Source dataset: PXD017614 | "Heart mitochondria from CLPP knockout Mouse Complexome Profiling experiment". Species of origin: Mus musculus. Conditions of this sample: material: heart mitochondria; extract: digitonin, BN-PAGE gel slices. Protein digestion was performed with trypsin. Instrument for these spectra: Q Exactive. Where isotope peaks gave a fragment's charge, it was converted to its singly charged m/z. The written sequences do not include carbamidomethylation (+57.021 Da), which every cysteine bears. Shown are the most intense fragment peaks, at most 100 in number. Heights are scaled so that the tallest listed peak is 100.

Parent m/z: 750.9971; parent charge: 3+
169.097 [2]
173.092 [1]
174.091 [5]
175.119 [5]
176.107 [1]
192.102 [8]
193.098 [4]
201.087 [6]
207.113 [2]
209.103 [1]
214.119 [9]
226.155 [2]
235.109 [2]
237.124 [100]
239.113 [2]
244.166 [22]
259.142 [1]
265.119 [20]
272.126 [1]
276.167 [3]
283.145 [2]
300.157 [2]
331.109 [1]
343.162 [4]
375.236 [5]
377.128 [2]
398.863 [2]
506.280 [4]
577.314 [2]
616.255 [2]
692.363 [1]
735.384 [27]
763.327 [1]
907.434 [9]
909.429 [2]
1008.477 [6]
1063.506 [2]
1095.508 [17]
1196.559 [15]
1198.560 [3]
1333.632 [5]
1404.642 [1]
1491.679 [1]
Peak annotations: 175.119 -> y1 +R | 276.167 -> y2 +T | 375.236 -> y3 +V | 506.280 -> y4 +M | 577.314 -> y5 +A | 735.384 -> y7 +GT | 907.434 -> y9 +GD | 1008.477 -> y10 +T | 1095.508 -> y11 +S | 1196.559 -> y12 +T | 1333.632 -> y13 +H | 1404.642 -> y14 +A | 1491.679 -> y15 +S | 265.119 -> b2 +TY | 259.142 -> y2-17 | 237.124 -> a2 | 173.092 -> internal TA | 207.113 -> internal FS-28 | 209.103 -> internal AH | 235.109 -> internal FS | 239.113 -> internal HT
Putative peptide: TYFSCTSAHTSTGDGTAMVTR
Estimated probability: 99%
Mods: only the fixed ones; Chemical formula: C92H143N27O35S2; Theoretical neutral mass: 2249.9681 Da; Precursor error: +0.6 ppm; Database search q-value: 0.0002; Protein match: Succinate dehydrogenase [ubiquinone] flavoprotein subunit, mitochondrial (Sdha, Q8K2B3); Protein's organism: Mus musculus; Measured neutral mass: 2249.969 Da